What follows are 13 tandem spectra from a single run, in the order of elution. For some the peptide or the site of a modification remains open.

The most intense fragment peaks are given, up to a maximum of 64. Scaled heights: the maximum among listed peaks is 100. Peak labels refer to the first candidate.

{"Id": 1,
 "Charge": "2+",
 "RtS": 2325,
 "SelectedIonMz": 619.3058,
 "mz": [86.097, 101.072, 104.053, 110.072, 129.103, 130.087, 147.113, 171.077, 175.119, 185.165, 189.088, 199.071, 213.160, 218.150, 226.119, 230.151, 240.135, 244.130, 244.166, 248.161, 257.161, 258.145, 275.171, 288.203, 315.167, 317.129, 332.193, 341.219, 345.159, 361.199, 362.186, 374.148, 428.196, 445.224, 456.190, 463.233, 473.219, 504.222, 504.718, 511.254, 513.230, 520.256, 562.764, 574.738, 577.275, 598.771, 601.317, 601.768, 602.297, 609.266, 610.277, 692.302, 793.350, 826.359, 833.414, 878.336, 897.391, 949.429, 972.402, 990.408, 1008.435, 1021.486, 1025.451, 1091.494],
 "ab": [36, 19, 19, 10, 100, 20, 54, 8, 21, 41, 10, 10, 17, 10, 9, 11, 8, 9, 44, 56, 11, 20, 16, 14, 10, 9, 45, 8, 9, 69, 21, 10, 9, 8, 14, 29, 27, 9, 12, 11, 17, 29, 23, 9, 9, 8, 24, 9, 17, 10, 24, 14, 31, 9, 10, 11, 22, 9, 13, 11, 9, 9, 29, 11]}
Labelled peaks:
m/z 147.113: y1+
m/z 218.150: y2+
m/z 511.254: y5+
m/z 826.359: y8+
m/z 897.391: y9+
m/z 1025.451: y10+
m/z 513.230: y10++
m/z 562.764: y11++
m/z 213.160: b2+
m/z 341.219: b3+
m/z 949.429: b9+
m/z 1091.494: b11+
m/z 129.103: y1-H2O+
m/z 130.087: y1-NH3+
m/z 1008.435: y10-NH3+
m/z 504.222: y10-H2O++
m/z 504.718: y10-NH3++
m/z 185.165: a2+
m/z 86.097: imm L/I
m/z 101.072: imm Q
Peptide: IVQAEGEAEAAK and a sodium ion in place of a proton (+21.982 Da), position not fixed by the fragments (0.90)

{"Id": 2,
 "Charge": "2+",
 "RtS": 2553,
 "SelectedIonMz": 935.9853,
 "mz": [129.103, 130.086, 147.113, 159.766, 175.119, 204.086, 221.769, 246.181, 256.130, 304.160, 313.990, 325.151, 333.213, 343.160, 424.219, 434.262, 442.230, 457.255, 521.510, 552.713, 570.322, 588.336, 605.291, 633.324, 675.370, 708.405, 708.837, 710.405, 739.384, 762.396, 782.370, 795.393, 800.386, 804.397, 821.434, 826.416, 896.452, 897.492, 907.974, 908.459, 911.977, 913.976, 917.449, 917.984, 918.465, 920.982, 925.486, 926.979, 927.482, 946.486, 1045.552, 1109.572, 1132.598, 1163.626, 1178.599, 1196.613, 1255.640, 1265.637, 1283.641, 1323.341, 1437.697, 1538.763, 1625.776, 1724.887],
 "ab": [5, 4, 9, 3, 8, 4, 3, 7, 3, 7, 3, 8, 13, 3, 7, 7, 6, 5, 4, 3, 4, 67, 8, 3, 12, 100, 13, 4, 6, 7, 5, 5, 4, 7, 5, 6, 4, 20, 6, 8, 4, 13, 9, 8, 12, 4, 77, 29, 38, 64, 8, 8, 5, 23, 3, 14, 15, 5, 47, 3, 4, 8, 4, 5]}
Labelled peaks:
m/z 147.113: y1+
m/z 246.181: y2+
m/z 333.213: y3+
m/z 434.262: y4+
m/z 588.336: y6+
m/z 675.370: y7+
m/z 762.396: y8+
m/z 946.486: y10+
m/z 1045.552: y11+
m/z 1132.598: y12+
m/z 821.434: y18++
m/z 457.255: b4+
m/z 739.384: b8+
m/z 826.416: b9+
m/z 925.486: b10+
m/z 1109.572: b12+
m/z 1196.613: b13+
m/z 1283.641: b14+
m/z 1437.697: b16+
m/z 1538.763: b17+
m/z 1625.776: b18+
m/z 1724.887: b19+
m/z 129.103: y1-H2O+
m/z 130.086: y1-NH3+
m/z 570.322: y6-H2O+
m/z 908.459: b10-NH3+
m/z 1178.599: b13-H2O+
m/z 1265.637: b14-H2O+
m/z 633.324: b14-H2O++
m/z 804.397: b18-H2O++
m/z 897.492: a10+
m/z 1255.640: a14+
m/z 926.979: precursor-H2O++
m/z 927.482: precursor-NH3++
m/z 256.130: PAS internal
m/z 343.160: SPGT internal
m/z 442.230: PGTSV internal
Peptide: TQGR[+14.0157]GGPASVPSSSPGTSVK (0.85)

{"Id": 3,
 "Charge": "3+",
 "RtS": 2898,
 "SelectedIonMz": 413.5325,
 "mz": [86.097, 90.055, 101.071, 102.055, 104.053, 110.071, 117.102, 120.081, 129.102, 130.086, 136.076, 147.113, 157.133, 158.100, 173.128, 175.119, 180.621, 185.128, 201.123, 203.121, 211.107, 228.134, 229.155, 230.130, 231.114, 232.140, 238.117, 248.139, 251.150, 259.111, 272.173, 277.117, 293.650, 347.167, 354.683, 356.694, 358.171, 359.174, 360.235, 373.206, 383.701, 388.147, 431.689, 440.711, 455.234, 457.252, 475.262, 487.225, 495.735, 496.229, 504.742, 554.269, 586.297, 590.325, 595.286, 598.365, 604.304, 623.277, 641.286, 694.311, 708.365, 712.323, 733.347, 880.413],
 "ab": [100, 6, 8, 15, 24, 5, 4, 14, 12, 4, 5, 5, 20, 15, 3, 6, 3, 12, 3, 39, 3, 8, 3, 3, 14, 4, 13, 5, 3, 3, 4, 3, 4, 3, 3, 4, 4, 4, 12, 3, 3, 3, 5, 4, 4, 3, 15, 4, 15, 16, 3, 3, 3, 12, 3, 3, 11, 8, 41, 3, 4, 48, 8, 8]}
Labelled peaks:
m/z 147.113: y1+
m/z 360.235: y3+
m/z 180.621: y3++
m/z 475.262: y4+
m/z 604.304: y5+
m/z 733.347: y6+
m/z 880.413: y7+
m/z 440.711: y7++
m/z 504.742: y8++
m/z 554.269: y9++
m/z 231.114: b2+
m/z 359.174: b3+
m/z 129.102: y1-H2O+
m/z 130.086: y1-NH3+
m/z 457.252: y4-H2O+
m/z 586.297: y5-H2O+
m/z 293.650: y5-H2O++
m/z 358.171: y6-H2O++
m/z 495.735: y8-H2O++
m/z 496.229: y8-NH3++
m/z 203.121: a2+
m/z 101.071: imm Q
m/z 102.055: imm E
m/z 104.053: imm M
m/z 120.081: imm F
Peptide: MVQFEEN[+0.9840]GRK (0.99)

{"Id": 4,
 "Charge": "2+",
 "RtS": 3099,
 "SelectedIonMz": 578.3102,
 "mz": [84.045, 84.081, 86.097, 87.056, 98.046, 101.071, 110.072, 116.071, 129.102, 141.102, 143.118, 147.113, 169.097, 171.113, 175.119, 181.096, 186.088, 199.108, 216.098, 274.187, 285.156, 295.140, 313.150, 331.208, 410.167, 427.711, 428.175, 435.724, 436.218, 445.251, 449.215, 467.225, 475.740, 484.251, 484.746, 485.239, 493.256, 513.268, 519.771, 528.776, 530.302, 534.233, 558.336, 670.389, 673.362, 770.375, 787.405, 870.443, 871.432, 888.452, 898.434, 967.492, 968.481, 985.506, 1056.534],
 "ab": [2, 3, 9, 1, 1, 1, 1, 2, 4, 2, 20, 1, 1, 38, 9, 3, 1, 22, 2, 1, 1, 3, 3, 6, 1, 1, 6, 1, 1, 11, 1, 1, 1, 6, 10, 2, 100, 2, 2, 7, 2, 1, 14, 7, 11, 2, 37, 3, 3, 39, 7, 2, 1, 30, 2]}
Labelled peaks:
m/z 175.119: y1+
m/z 274.187: y2+
m/z 331.208: y3+
m/z 445.251: y4+
m/z 558.336: y5+
m/z 673.362: y6+
m/z 787.405: y7+
m/z 888.452: y8+
m/z 985.506: y9+
m/z 493.256: y9++
m/z 1056.534: y10+
m/z 528.776: y10++
m/z 171.113: b2+
m/z 770.375: y7-NH3+
m/z 870.443: y8-H2O+
m/z 871.432: y8-NH3+
m/z 435.724: y8-H2O++
m/z 436.218: y8-NH3++
m/z 967.492: y9-H2O+
m/z 968.481: y9-NH3+
m/z 484.251: y9-H2O++
m/z 484.746: y9-NH3++
m/z 519.771: y10-H2O++
m/z 143.118: a2+
m/z 141.102: AP-CO internal
m/z 169.097: AP internal
m/z 181.096: PT-H2O internal
m/z 199.108: PT internal
m/z 216.098: TN internal
m/z 285.156: LNG internal
m/z 295.140: PTN-H2O internal
m/z 313.150: PTN internal
m/z 428.175: PTND internal
m/z 86.097: imm L/I
m/z 87.056: imm N
Peptide: VAPTNDLNGVR (0.99)

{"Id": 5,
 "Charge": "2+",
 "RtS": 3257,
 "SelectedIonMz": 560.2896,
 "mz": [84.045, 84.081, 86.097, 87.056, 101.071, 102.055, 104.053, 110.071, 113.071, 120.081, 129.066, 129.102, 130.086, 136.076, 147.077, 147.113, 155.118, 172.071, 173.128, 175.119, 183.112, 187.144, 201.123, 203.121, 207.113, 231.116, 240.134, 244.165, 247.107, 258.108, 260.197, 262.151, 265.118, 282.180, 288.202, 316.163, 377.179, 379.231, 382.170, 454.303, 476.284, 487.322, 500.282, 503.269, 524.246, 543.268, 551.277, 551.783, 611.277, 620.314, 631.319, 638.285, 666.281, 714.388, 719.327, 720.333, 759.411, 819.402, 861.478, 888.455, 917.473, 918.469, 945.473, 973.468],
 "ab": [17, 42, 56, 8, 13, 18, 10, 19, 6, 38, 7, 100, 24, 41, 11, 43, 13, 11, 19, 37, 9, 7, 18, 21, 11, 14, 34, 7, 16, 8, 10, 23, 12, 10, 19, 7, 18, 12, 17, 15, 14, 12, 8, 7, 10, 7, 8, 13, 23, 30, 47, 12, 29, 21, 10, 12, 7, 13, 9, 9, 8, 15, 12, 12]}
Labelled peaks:
m/z 175.119: y1+
m/z 631.319: y5+
m/z 316.163: y5++
m/z 759.411: y6+
m/z 888.455: y7+
m/z 231.116: b2+
m/z 203.121: a2+
m/z 551.277: precursor-NH3++
m/z 84.045: imm E-H2O
m/z 84.081: imm K-NH3
m/z 102.055: imm E
m/z 104.053: imm M
m/z 120.081: imm F
m/z 551.783: precursor-NH3++ iso1
Peptide: VMEKPPFDR at M+1 (0.65)

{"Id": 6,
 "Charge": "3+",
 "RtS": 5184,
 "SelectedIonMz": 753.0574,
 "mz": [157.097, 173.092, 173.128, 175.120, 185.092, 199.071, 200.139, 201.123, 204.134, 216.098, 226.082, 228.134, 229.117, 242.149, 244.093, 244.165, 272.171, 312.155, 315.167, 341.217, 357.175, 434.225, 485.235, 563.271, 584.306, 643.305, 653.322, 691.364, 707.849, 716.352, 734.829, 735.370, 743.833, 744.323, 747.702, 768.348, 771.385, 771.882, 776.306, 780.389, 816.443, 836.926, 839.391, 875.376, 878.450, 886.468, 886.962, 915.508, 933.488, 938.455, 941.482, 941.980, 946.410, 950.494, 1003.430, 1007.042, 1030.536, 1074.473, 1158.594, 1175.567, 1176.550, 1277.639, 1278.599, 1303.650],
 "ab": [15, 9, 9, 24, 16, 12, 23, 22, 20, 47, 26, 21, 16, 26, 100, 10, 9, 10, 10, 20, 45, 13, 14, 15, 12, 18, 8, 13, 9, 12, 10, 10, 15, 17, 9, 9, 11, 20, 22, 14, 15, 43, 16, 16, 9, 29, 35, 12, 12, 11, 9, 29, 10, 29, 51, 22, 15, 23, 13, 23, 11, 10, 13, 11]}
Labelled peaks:
m/z 204.134: y2+
m/z 434.225: y4+
m/z 563.271: y5+
m/z 691.364: y6+
m/z 933.488: y8+
m/z 1303.650: y11+
m/z 716.352: y12++
m/z 780.389: y13++
m/z 836.926: y14++
m/z 886.468: y15++
m/z 950.494: y16++
m/z 1007.042: y17++
m/z 244.093: b2+
m/z 357.175: b3+
m/z 485.235: b4+
m/z 584.306: b5+
m/z 315.167: y3-H2O+
m/z 707.849: y12-NH3++
m/z 771.385: y13-H2O++
m/z 771.882: y13-NH3++
m/z 941.482: y16-H2O++
m/z 941.980: y16-NH3++
m/z 226.082: b2-H2O+
m/z 216.098: a2+
m/z 200.139: QV-CO internal
m/z 228.134: QV internal
m/z 242.149: IQ internal
m/z 341.217: IQV internal
m/z 886.962: y15++ iso1
Peptide: NEIQVLQQQNQELKETEGK at M+1 (0.99)

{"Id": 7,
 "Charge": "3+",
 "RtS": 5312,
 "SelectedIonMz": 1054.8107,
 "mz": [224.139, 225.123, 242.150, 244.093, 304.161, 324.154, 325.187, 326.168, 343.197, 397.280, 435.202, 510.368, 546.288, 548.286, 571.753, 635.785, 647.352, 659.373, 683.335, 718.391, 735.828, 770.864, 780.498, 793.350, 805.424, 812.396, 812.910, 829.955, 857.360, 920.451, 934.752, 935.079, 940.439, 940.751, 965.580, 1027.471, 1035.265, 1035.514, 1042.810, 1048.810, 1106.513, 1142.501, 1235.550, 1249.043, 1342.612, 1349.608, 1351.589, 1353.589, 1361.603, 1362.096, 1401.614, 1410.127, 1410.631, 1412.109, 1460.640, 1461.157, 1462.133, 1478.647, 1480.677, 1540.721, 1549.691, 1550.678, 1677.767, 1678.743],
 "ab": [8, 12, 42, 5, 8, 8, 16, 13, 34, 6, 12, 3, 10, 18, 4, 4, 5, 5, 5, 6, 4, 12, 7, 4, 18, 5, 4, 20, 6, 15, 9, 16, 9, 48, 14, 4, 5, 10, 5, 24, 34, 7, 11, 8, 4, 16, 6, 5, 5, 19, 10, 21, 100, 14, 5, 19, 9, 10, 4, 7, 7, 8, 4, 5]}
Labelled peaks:
m/z 304.161: y2+
m/z 435.202: y3+
m/z 548.286: y4+
m/z 647.352: y5+
m/z 718.391: y6+
m/z 805.424: y7+
m/z 920.451: y8+
m/z 1106.513: y10+
m/z 1235.550: y11+
m/z 1349.608: y12+
m/z 1478.647: y13+
m/z 1549.691: y14+
m/z 1361.603: y25++
m/z 1410.127: y26++
m/z 1460.640: y27++
m/z 242.150: b2+
m/z 343.197: b3+
m/z 1401.614: y26-NH3++
m/z 224.139: b2-H2O+
m/z 225.123: b2-NH3+
m/z 325.187: b3-H2O+
m/z 326.168: b3-NH3+
m/z 1249.043: b24-H2O++
m/z 1048.810: precursor-NH3+++
m/z 244.093: QD internal
m/z 324.154: PPE internal
m/z 1362.096: y25++ iso1
m/z 1410.631: y26++ iso1
Peptide: QLTPPEGSSKSEQDQAENEGEDSAVLMER at M+1 (0.70); QLTPPEGSSKSEQDQ[+0.9840]AENEGEDSAVLMER (0.10); QLTPPEGSSKSEQ[+0.9840]DQAENEGEDSAVLMER (0.10)

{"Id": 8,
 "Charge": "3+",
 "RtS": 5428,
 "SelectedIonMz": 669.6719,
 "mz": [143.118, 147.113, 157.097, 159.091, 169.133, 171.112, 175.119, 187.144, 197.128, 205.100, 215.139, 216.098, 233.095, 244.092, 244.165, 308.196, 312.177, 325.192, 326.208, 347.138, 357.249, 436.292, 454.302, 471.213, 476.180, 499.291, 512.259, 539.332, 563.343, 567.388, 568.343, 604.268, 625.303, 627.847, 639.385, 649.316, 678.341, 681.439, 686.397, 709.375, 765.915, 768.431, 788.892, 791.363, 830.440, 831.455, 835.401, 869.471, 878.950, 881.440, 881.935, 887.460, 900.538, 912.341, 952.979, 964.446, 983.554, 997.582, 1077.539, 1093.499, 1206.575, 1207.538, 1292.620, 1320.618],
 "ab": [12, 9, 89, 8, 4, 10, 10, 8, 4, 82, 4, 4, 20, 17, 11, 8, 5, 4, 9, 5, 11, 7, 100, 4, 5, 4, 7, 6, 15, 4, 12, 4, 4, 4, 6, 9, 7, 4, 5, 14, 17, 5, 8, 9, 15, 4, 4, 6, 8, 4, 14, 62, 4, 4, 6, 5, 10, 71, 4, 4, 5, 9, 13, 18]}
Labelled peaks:
m/z 147.113: y1+
m/z 357.249: y3+
m/z 454.302: y4+
m/z 567.388: y5+
m/z 983.554: y10+
m/z 627.847: y12++
m/z 709.375: y13++
m/z 765.915: y14++
m/z 830.440: y15++
m/z 887.460: y16++
m/z 952.979: y17++
m/z 233.095: b2+
m/z 347.138: b3+
m/z 476.180: b4+
m/z 436.292: y4-H2O+
m/z 878.950: y16-NH3++
m/z 205.100: a2+
m/z 216.098: NE-CO internal
m/z 244.092: NE internal
m/z 308.196: IPP internal
Peptide: TMNEIYRN[+0.9840]GSSANIPPLK at M+1 (0.90)

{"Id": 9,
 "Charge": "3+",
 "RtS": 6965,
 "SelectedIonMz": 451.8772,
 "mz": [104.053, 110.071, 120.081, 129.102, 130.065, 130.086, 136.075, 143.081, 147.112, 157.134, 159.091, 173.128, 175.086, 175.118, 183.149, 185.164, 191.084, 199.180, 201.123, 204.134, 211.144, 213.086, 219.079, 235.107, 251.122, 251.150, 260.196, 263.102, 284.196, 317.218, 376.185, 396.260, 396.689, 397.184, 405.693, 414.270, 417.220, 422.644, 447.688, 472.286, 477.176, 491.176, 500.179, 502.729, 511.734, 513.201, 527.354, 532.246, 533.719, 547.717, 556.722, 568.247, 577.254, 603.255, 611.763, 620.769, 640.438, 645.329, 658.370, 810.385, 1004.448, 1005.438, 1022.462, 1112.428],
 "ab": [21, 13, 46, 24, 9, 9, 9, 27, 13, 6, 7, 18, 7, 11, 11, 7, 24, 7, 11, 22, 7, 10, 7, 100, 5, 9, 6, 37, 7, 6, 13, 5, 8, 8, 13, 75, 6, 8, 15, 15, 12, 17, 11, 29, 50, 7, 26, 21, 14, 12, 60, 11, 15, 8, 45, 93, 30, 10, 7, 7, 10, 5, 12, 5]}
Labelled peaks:
m/z 147.112: y1+
m/z 260.196: y2+
m/z 810.385: y6+
m/z 405.693: y6++
m/z 1022.462: y8+
m/z 511.734: y8++
m/z 577.254: y9++
m/z 620.769: y10++
m/z 201.123: b2+
m/z 547.717: b9++
m/z 129.102: y1-H2O+
m/z 130.086: y1-NH3+
m/z 396.689: y6-H2O++
m/z 397.184: y6-NH3++
m/z 1004.448: y8-H2O+
m/z 1005.438: y8-NH3+
m/z 502.729: y8-H2O++
m/z 568.247: y9-H2O++
m/z 611.763: y10-H2O++
m/z 173.128: a2+
m/z 104.053: imm M
m/z 110.071: imm H
m/z 120.081: imm F
Peptide: ISMPDFDLHLK and a calcium ion in place of two protons (+37.947 Da), position not fixed by the fragments (0.90)

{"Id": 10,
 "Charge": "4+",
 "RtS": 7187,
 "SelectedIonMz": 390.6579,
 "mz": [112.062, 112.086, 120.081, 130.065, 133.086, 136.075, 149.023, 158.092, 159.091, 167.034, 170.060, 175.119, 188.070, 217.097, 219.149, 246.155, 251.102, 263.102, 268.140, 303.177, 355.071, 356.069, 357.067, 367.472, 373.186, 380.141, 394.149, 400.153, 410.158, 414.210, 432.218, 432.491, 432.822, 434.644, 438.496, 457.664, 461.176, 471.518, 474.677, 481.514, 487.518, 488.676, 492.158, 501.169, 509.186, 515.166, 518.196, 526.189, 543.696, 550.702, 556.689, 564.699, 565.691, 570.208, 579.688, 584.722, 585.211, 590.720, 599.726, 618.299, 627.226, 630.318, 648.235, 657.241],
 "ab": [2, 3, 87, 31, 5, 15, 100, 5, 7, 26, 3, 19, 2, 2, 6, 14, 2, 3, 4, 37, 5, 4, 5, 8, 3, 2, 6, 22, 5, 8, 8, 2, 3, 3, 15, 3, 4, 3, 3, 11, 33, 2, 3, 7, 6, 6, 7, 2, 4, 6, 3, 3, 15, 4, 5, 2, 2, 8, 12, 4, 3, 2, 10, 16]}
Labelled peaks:
m/z 175.119: y1+
m/z 246.155: y2+
m/z 303.177: y3+
m/z 432.218: y4+
m/z 618.299: y5+
m/z 474.677: y7++
m/z 518.196: y8++
m/z 599.726: y9++
m/z 657.241: y10++
m/z 158.092: y1-NH3+
m/z 414.210: y4-H2O+
m/z 509.186: y8-H2O++
m/z 590.720: y9-H2O++
m/z 648.235: y10-H2O++
m/z 219.149: a2+
m/z 251.102: YS internal
m/z 263.102: FD internal
m/z 112.086: imm R-NH3
m/z 120.081: imm F
m/z 136.075: imm Y
m/z 159.091: imm W
Peptide: VFDYSEYWEGAR with a calcium ion in place of two protons (+37.947 Da); the site is not settled (0.90)

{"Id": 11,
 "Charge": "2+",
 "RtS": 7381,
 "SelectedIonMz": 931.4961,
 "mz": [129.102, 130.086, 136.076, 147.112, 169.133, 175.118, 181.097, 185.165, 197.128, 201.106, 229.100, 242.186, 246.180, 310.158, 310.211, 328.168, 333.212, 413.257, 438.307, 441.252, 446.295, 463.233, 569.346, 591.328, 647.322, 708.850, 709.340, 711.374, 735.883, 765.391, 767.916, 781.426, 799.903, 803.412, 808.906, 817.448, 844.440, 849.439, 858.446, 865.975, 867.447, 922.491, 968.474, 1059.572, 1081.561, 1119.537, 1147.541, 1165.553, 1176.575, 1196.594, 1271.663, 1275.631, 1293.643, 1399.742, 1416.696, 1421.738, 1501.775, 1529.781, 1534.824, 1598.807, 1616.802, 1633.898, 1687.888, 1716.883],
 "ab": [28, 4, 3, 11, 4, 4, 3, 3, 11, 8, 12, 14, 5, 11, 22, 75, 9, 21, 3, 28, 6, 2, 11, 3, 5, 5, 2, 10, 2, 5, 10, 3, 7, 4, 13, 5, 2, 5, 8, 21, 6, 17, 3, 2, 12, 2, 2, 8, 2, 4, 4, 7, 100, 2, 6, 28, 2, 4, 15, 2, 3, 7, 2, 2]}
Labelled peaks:
m/z 147.112: y1+
m/z 246.180: y2+
m/z 333.212: y3+
m/z 446.295: y4+
m/z 968.474: y8+
m/z 1081.561: y9+
m/z 1196.594: y10+
m/z 1293.643: y11+
m/z 647.322: y11++
m/z 1421.738: y12+
m/z 711.374: y12++
m/z 1534.824: y13+
m/z 767.916: y13++
m/z 1633.898: y14+
m/z 817.448: y14++
m/z 865.975: y15++
m/z 229.100: b2+
m/z 328.168: b3+
m/z 441.252: b4+
m/z 569.346: b5+
m/z 781.426: b7+
m/z 1416.696: b12+
m/z 708.850: b12++
m/z 1529.781: b13+
m/z 765.391: b13++
m/z 1616.802: b14+
m/z 808.906: b14++
m/z 858.446: b15++
m/z 129.102: y1-H2O+
m/z 130.086: y1-NH3+
m/z 1275.631: y11-H2O+
m/z 310.158: b3-H2O+
m/z 1598.807: b14-H2O+
m/z 799.903: b14-H2O++
m/z 849.439: b15-H2O++
m/z 201.106: a2+
m/z 413.257: a4+
m/z 1501.775: a13+
m/z 922.491: precursor-H2O++
m/z 169.133: PV-CO internal
m/z 197.128: PV internal
m/z 242.186: IK internal
m/z 310.211: PVI internal
m/z 438.307: PVIK internal
Peptide: MPVIKPDIANWELSVK plus a sodium ion in place of a proton (+21.982 Da), site not determined (0.90)

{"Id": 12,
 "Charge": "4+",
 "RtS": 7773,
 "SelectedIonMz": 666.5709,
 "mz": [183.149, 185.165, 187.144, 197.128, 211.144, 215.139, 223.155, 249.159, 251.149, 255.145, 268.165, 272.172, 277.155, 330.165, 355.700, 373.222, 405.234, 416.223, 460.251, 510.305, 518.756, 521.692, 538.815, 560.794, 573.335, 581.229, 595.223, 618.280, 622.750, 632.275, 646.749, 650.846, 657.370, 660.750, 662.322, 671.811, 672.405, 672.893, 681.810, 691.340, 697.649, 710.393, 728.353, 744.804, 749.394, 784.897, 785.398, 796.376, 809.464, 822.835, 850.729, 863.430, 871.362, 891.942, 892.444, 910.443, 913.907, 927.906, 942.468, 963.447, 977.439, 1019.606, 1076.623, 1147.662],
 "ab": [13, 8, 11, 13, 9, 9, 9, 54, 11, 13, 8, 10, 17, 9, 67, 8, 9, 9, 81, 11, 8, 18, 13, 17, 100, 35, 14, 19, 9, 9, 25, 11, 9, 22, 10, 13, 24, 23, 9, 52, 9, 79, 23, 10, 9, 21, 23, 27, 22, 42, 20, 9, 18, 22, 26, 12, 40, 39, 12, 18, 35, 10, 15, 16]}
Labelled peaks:
m/z 272.172: y2+
m/z 373.222: y3+
m/z 460.251: y4+
m/z 573.335: y5+
m/z 710.393: y6+
m/z 355.700: y6++
m/z 809.464: y7+
m/z 405.234: y7++
m/z 1019.606: y9+
m/z 510.305: y9++
m/z 1076.623: y10+
m/z 538.815: y10++
m/z 1147.662: y11+
m/z 796.376: y22+++
m/z 850.729: y23+++
m/z 277.155: b2+
m/z 255.145: y2-NH3+
m/z 249.159: a2+
m/z 662.322: precursor-NH3++++
m/z 183.149: PL-CO internal
m/z 197.128: PV internal
m/z 211.144: PL internal
m/z 223.155: HL-CO internal
m/z 251.149: HL internal
m/z 268.165: PVA internal
Peptide: IYAEDPSNNFMPVAGPLVHLSTPR + a calcium ion in place of two protons (+37.947 Da) (site open) (0.90)

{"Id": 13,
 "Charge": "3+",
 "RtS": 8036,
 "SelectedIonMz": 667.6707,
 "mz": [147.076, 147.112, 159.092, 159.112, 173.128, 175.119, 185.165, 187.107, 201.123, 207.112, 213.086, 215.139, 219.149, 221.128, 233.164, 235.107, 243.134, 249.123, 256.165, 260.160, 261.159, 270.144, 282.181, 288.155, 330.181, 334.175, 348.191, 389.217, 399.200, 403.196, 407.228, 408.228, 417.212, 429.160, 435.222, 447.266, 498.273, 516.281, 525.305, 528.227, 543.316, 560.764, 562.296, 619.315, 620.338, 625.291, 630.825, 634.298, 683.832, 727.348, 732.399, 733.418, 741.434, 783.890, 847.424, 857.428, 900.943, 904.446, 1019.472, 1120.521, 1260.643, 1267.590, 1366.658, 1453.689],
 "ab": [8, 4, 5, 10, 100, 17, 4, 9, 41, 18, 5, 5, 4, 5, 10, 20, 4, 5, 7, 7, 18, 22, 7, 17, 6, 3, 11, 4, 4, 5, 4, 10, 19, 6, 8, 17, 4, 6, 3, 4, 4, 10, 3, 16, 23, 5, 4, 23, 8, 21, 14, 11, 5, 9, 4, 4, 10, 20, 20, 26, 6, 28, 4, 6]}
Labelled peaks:
m/z 175.119: y1+
m/z 447.266: y4+
m/z 562.296: y5+
m/z 619.315: y6+
m/z 732.399: y7+
m/z 847.424: y8+
m/z 904.446: y9+
m/z 1019.472: y10+
m/z 1120.521: y11+
m/z 560.764: y11++
m/z 1267.590: y12+
m/z 634.298: y12++
m/z 1366.658: y13+
m/z 683.832: y13++
m/z 1453.689: y14+
m/z 727.348: y14++
m/z 783.890: y15++
m/z 857.428: y16++
m/z 900.943: y17++
m/z 201.123: b2+
m/z 288.155: b3+
m/z 435.222: b4+
m/z 625.291: y12-H2O++
m/z 270.144: b3-H2O+
m/z 417.212: b4-H2O+
m/z 173.128: a2+
m/z 260.160: a3+
m/z 407.228: a4+
m/z 159.112: SV-CO internal
m/z 187.107: SV internal
m/z 207.112: SF-CO internal
m/z 221.128: FT-CO internal
m/z 233.164: FL-CO internal
m/z 235.107: SF internal
m/z 249.123: FT internal
m/z 261.159: FL internal
m/z 330.181: LSF-H2O internal
m/z 334.175: SVF internal
m/z 348.191: LSF internal
Peptide: SLSFLSVFTDGDLGDSGKR (0.99)

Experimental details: The study's record names Homo sapiens and Mus musculus. The digest was prepared with trypsin. The measurements were made on Q Exactive.